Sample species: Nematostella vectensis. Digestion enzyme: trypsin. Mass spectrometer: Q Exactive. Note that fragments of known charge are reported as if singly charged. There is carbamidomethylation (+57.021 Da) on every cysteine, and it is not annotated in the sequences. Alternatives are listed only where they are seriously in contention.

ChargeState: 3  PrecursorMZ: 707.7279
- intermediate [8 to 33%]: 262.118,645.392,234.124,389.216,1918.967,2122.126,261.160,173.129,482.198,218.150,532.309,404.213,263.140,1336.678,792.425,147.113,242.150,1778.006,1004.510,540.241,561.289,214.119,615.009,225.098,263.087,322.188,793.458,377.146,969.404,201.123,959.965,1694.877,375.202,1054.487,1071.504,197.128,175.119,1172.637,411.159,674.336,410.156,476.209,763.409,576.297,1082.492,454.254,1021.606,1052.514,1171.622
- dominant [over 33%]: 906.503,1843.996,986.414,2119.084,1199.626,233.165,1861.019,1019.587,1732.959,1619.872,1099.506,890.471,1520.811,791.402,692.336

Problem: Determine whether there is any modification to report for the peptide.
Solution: No.

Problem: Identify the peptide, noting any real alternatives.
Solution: FIQLVLAHPALKNDGDLEK
Estimated probability: 99%

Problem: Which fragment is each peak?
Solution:
- y1 +K, 147.11
- y5, 561.29
- y11, 1199.63
- y12 +H, 1336.68
- y14 +LA, 1520.81
- y15 +V, 1619.87
- y17 +QL, 1861.02
- b2 +FI, 261.16
- b3 +Q, 389.22
- b9, 1019.59
- b16, 1732.96
- y17-NH3, 1844.00
- a2, 233.17
- internal LAH, 322.19